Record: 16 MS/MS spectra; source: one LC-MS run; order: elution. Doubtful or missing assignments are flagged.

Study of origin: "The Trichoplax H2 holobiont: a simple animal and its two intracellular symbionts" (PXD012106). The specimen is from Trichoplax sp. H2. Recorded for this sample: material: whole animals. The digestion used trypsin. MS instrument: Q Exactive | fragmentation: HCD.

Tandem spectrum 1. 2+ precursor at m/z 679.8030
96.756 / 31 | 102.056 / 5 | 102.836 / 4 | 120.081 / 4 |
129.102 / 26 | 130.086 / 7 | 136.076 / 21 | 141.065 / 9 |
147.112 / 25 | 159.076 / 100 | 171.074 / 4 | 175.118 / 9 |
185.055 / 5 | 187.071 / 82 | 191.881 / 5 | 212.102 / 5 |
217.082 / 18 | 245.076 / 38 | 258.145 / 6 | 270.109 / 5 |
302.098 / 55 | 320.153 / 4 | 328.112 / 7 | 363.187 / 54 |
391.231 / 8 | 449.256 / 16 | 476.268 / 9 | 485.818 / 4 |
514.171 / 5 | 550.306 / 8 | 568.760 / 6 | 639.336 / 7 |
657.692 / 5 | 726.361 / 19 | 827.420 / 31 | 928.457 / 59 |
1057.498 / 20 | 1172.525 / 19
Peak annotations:
ion	m/z
y1 +K	147.112
y3 +SE	363.187
y4 +I	476.268
y5 +Y	639.336
y6 +S	726.361
y7 +T	827.420
y8 +T	928.457
y9 +E	1057.498
y10 +D	1172.525
b2 +DA	187.071
b3 +D	302.098
y1-H2O	129.102
y1-NH3	130.086
y2-H2O	258.145
b5-H2O	514.171
a2	159.076
SE internal	217.082
DE internal	245.076
immonium E	102.056
immonium Y	136.076
Rank 1: DADETTSYISEK - 99%
Monoisotopic mass: 1357.5885 Da; Precursor mass error: +2.2 ppm; Backbone bonds with an ion: 9 of 11

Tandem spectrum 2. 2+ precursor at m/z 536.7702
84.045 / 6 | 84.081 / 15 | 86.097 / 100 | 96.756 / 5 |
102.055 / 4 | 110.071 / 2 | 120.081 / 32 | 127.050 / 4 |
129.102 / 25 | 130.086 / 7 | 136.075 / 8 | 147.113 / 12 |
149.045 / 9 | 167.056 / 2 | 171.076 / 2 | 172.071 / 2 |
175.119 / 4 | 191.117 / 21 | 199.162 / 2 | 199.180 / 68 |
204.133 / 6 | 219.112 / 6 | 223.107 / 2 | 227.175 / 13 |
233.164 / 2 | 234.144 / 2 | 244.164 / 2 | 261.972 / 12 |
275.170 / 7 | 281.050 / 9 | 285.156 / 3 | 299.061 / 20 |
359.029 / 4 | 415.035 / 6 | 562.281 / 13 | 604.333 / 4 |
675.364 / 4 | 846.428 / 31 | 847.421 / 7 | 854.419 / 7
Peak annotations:
ion	m/z
y1 +K	147.113
y2 +S	234.144
y5 +IQE	604.333
y7 +SY	854.419
b2 +AF	219.112
y1-H2O	129.102
y1-NH3	130.086
a2	191.117
immonium E-H2O	84.045
immonium K-NH3	84.081
immonium L/I	86.097
immonium E	102.055
immonium F	120.081
immonium Y	136.075
Rank 1: AFSYIQESK - 95%
Monoisotopic mass: 1071.5237 Da; Precursor mass error: +2.0 ppm; Backbone bonds with an ion: 4 of 8

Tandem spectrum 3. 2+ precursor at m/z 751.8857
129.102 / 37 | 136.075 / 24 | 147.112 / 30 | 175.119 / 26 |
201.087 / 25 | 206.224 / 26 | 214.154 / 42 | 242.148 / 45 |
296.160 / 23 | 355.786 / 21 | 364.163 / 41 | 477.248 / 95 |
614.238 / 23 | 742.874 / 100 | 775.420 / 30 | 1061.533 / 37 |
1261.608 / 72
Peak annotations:
ion	m/z
y1 +K	147.112
y3 +C(cam)G	364.163
y4 +I	477.248
y8	775.420
y11 +GQT	1061.533
y13 +AE	1261.608
b2 +QL	242.148
y1-H2O	129.102
b3-NH3	296.160
a2	214.154
p-H2O++	742.874
AE internal	201.087
Rank 1: QLAEGQTGAAVIC(cam)GK - 90%
Monoisotopic mass: 1501.7559 Da; Precursor mass error: +0.6 ppm; Backbone bonds with an ion: 6 of 14

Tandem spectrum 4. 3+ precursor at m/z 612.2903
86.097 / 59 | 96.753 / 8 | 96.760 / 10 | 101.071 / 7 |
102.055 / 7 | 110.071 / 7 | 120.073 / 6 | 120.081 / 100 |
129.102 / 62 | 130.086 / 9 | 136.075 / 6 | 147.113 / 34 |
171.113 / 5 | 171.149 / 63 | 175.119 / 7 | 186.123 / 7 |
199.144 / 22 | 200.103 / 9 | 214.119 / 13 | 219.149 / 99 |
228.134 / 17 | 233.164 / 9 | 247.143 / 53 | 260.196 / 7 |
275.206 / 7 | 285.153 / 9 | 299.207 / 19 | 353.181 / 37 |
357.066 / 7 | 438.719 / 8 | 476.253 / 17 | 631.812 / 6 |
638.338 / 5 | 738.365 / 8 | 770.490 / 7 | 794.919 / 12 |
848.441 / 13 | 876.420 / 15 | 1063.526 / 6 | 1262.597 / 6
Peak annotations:
ion	m/z
y1 +K	147.113
y4 +PTM	476.253
y8	876.420
y8++	438.719
y1-H2O	129.102
y1-NH3	130.086
a1	102.055
Rank 1: EEDATDKVAPTAMPTMK - 60% / other - 40%

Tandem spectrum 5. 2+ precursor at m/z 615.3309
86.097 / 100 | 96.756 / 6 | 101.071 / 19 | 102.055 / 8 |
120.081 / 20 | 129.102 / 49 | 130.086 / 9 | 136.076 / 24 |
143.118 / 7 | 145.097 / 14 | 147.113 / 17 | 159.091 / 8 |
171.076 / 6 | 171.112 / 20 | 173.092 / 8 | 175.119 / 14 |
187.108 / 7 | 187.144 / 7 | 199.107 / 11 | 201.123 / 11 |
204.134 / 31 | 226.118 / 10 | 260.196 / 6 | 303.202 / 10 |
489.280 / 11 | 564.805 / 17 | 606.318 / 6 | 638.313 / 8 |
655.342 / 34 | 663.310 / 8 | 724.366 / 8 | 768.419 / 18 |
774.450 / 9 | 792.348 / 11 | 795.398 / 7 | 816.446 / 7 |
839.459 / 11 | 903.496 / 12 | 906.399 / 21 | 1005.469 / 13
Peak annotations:
ion	m/z
y1 +K	147.113
y2 +G	204.134
y3 +V	303.202
y4 +W	489.280
y7 +TAI	774.450
y8 +E	903.496
y10++ +PQ	564.805
b2 +TP	199.107
y1-H2O	129.102
y1-NH3	130.086
y2-NH3	187.108
a2	171.112
p-H2O++	606.318
TA-CO internal	145.097
TA internal	173.092
PQ internal	226.118
immonium L/I	86.097
immonium Q	101.071
immonium E	102.055
immonium W	159.091
Rank 1: TPQETAIWVGK - 95%
Monoisotopic mass: 1228.6452 Da; Precursor mass error: +1.7 ppm; Backbone bonds with an ion: 8 of 10
Looks chimeric with: DLKPSNIAVNENC(cam)ELK [z=3] - y2 260.196, b6 655.342, y5 663.310, b7 768.419, b8 839.459, y7 906.399, y8 1005.469

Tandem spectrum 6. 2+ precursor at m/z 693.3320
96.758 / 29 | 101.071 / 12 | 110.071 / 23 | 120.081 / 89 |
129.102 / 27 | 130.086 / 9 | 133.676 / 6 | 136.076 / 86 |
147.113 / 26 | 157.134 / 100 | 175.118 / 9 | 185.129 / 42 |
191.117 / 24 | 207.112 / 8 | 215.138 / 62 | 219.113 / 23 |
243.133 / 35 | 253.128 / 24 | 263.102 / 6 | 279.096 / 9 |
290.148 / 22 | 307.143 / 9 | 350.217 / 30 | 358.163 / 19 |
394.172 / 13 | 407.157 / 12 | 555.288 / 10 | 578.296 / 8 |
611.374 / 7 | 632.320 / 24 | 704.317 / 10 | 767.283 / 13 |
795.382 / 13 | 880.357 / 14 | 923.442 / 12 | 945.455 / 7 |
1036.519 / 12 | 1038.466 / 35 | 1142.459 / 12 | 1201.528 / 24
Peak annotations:
ion	m/z
y1 +K	147.113
y6	632.320
y7 +Y	795.382
y8 +Q	923.442
y9 +D	1038.466
y10 +Y	1201.528
b2 +AI	185.129
y1-H2O	129.102
y1-NH3	130.086
a2	157.134
immonium Q	101.071
immonium Y	136.076
Rank 1: AIYDQYGEEGLK - 99%
Monoisotopic mass: 1384.6511 Da; Precursor mass error: -1.2 ppm; Backbone bonds with an ion: 6 of 11

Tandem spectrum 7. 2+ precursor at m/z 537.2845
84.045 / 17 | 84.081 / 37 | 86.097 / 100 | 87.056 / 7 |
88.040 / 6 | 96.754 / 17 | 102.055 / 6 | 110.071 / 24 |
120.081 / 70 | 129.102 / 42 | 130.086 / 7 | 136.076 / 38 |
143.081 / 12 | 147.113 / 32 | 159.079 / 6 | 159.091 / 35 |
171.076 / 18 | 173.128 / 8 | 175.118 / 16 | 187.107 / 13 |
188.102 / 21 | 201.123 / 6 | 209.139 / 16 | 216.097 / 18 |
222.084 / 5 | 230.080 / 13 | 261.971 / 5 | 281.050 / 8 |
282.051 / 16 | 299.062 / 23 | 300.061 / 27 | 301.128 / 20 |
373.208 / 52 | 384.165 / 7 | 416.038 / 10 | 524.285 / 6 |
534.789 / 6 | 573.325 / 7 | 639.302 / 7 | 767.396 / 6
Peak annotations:
ion	m/z
y1 +K	147.113
y3 +PE	373.208
y5 +SI	573.325
b2 +NT	216.097
y1-H2O	129.102
y1-NH3	130.086
b3-H2O	384.165
a1	87.056
a2	188.102
immonium E-H2O	84.045
immonium K-NH3	84.081
immonium L/I	86.097
immonium E	102.055
immonium W	159.091
Rank 1: NTWVSIPEK - 98%
Monoisotopic mass: 1072.5553 Da; Precursor mass error: -0.8 ppm; Backbone bonds with an ion: 4 of 8

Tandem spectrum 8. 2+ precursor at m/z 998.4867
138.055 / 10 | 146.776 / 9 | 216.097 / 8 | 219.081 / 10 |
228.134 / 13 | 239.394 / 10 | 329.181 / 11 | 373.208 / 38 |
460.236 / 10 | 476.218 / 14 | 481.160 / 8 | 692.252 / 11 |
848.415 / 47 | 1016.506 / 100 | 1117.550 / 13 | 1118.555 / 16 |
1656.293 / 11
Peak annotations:
ion	m/z
y3 +PEK	373.208
y4 +S	460.236
y8	848.415
y10 +PA	1016.506
y11 +T	1117.550
b2 +IN	228.134
b3 +T	329.181
NT internal	216.097
y11 M+1	1118.555
Rank 1: INTTSSFQTPAPGAYSPEK - 90%
Monoisotopic mass: 1994.9585 Da; Precursor mass error: +0.2 ppm; Backbone bonds with an ion: 7 of 18

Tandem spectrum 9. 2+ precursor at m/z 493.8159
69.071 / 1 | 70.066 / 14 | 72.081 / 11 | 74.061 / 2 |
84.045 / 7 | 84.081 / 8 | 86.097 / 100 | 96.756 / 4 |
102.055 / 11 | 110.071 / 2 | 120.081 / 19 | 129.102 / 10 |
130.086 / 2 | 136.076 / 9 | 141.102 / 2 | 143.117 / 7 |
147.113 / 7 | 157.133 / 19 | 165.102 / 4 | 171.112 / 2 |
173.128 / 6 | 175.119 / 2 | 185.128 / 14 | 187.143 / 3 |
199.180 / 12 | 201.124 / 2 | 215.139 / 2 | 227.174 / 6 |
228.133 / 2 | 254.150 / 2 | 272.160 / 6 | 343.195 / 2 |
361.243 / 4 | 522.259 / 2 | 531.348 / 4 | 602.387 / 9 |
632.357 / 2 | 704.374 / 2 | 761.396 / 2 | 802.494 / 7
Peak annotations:
ion	m/z
y1 +K	147.113
y3 +TL	361.243
y5 +AV	531.348
y6 +A	602.387
y8 +SL	802.494
b2 +LA	185.128
b3 +S	272.160
y1-H2O	129.102
y1-NH3	130.086
b3-H2O	254.150
a2	157.133
AV-CO internal	143.117
AV internal	171.112
SL-CO internal	173.128
TL-CO internal	187.143
SL internal	201.124
TL internal	215.139
ASLA internal	343.195
immonium V	72.081
immonium T	74.061
immonium K-NH3	84.081
immonium L/I	86.097
Rank 1: LASLAAVTLK - 99%
Monoisotopic mass: 985.6172 Da; Precursor mass error: +0.1 ppm; Backbone bonds with an ion: 6 of 9

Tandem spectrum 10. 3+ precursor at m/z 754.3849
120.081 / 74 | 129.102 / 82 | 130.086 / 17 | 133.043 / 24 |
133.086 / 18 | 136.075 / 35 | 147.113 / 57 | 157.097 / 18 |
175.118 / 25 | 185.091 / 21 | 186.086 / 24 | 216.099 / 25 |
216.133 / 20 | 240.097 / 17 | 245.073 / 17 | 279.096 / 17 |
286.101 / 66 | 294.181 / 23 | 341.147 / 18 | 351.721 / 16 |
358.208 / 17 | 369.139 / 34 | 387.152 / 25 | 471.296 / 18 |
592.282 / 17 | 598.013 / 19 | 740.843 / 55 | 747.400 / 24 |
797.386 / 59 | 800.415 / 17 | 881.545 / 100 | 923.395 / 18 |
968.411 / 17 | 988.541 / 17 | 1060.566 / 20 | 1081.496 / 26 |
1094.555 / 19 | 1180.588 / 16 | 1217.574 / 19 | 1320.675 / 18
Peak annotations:
ion	m/z
y1 +K	147.113
y2 +F	294.181
y6	747.400
y11	1320.675
y12++ +C(cam)	740.843
y13++ +I	797.386
b2 +VG	157.097
y1-NH3	130.086
a2	129.102
PNE internal	341.147
immonium F	120.081
immonium C(cam)	133.043
Rank 1: VGQQAAIIC(cam)C(cam)TPSKPNEIFK - 90%
Monoisotopic mass: 2260.1344 Da; Precursor mass error: -0.7 ppm; Backbone bonds with an ion: 7 of 19

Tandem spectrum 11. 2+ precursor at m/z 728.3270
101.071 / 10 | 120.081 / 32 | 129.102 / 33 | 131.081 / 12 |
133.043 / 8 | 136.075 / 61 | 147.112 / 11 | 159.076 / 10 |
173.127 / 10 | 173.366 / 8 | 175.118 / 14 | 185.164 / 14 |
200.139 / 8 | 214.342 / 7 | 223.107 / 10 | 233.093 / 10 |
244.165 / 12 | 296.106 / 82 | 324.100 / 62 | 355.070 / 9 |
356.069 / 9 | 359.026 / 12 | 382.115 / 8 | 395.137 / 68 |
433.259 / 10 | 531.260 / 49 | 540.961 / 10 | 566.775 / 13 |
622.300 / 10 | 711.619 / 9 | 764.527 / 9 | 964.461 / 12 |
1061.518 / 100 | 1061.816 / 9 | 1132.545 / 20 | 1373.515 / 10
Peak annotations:
ion	m/z
y1 +R	175.118
y4 +NFW	622.300
y8	964.461
y9 +P	1061.518
y9++	531.260
y10 +A	1132.545
y10++	566.775
b2 +C(cam)Y	324.100
b3 +A	395.137
a1	133.043
a2	296.106
immonium F	120.081
immonium Y	136.075
Rank 1: C(cam)YAPGGLDNFWR - 90%
Monoisotopic mass: 1454.6401 Da; Precursor mass error: -0.5 ppm; Backbone bonds with an ion: 5 of 11

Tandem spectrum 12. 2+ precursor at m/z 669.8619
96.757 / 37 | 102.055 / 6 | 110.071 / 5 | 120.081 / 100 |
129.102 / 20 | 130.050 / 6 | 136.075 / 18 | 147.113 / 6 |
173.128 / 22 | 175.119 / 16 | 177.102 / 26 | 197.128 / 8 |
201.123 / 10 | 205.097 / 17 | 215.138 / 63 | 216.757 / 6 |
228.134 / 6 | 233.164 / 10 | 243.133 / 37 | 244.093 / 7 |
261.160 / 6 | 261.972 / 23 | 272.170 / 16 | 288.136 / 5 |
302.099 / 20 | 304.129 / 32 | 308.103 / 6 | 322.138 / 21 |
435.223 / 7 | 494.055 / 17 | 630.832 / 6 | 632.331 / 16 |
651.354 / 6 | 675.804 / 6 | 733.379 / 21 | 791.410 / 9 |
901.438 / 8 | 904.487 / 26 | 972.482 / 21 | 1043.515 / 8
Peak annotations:
ion	m/z
y1 +K	147.113
y7	791.410
y8 +I	904.487
b3 +SSF	322.138
b4 +L	435.223
y1-H2O	129.102
b3-H2O	304.129
immonium F	120.081
Rank 1: SSFLIVDDITTK - 90%
Monoisotopic mass: 1337.7078 Da; Precursor mass error: +1.0 ppm; Backbone bonds with an ion: 4 of 11

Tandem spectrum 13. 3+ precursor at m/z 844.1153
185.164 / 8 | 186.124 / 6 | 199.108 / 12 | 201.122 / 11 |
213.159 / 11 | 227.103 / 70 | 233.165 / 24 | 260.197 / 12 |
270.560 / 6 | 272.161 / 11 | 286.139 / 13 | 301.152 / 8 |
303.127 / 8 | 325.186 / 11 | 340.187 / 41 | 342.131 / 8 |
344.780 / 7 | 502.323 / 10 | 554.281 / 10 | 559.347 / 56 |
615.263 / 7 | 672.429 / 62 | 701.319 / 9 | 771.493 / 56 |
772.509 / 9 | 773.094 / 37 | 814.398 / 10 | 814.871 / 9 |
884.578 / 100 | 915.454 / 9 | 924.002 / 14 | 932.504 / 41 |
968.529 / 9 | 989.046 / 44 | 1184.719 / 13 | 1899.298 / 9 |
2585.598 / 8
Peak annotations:
ion	m/z
y2 +LK	260.197
y4 +EL	502.323
y5 +G	559.347
y6 +I	672.429
y7 +V	771.493
y8 +L	884.578
y11 +SNV	1184.719
b3 +VAT	272.161
b7	701.319
b8 +I	814.398
b9 +T	915.454
b4-H2O	325.186
VL-CO internal	185.164
VL internal	213.159
TAQ internal	301.152
Rank 1: VATAQDDITGDGTTSNVLVIGELLK - 90%
Monoisotopic mass: 2529.3174 Da; Precursor mass error: +2.6 ppm; Backbone bonds with an ion: 11 of 24

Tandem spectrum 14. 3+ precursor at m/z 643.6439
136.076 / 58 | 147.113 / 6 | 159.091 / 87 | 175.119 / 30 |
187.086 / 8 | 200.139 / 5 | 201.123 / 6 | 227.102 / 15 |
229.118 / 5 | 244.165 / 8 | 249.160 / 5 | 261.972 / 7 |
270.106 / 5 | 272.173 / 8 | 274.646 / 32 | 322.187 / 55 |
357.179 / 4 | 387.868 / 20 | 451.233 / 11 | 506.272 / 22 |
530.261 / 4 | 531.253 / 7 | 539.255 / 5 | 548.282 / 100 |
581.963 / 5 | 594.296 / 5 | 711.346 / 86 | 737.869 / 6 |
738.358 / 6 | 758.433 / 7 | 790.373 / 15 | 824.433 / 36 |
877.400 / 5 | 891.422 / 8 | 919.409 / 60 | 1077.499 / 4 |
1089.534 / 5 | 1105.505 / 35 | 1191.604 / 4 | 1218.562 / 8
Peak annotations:
ion	m/z
y1 +R	175.119
y2 +F	322.187
y3 +E	451.233
y4 +P	548.282
y4++	274.646
y5 +Y	711.346
y6 +I	824.433
b2 +VE	229.118
b6	790.373
b7 +E	919.409
b8 +W	1105.505
b9 +I	1218.562
y4-NH3	531.253
a2	201.123
a7	891.422
a8	1077.499
PE internal	227.102
immonium Y	136.076
immonium W	159.091
Rank 1: VEREFEEWIYPEFR - 99%
Monoisotopic mass: 1927.9105 Da; Precursor mass error: -0.3 ppm; Backbone bonds with an ion: 9 of 13

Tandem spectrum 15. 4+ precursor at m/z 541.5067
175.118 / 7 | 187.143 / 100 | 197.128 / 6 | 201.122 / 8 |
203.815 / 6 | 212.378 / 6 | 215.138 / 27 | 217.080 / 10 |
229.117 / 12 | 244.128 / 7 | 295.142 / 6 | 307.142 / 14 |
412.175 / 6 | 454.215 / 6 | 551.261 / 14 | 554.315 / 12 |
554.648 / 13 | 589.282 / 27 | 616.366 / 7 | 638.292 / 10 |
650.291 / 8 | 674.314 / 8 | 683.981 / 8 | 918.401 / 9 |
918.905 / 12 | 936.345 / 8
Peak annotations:
ion	m/z
y2 +C(cam)K	307.142
y3 +F	454.215
y4 +P	551.261
y5 +S	638.292
y14++	918.401
y15+++ +L	650.291
y16+++ +T	683.981
b2 +IT	215.138
b2-H2O	197.128
a2	187.143
LD-CO internal	201.122
DT internal	217.080
LD internal	229.117
DK internal	244.128
y14++ M+1	918.905
Rank 1: ITLDTFDKFC(cam)FHSPFC(cam)K - 90%
Monoisotopic mass: 2161.9965 Da; Precursor mass error: +0.5 ppm; Backbone bonds with an ion: 7 of 16

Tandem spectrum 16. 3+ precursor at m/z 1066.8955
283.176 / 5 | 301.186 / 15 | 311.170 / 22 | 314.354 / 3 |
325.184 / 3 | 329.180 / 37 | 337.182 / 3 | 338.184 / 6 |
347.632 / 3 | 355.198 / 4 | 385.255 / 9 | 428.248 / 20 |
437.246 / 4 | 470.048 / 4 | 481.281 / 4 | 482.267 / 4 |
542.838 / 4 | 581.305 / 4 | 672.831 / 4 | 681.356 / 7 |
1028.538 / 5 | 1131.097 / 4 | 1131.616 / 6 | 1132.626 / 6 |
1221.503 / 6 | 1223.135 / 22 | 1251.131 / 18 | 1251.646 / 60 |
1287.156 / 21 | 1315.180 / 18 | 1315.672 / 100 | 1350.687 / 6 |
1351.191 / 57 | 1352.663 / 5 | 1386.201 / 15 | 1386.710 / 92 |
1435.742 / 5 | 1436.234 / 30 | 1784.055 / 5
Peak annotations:
ion	m/z
y3 +PIR	385.255
y22++	1251.131
y24++ +GA	1315.180
y25++ +A	1350.687
y26++ +A	1386.201
y27++ +V	1435.742
b3 +NTL	329.180
b4 +V	428.248
b3-H2O	311.170
b8-NH3	681.356
a3	301.186
Rank 1: NTLVAAGAGGQVLVFELSEEATERELEPIR - 60% / other - 40%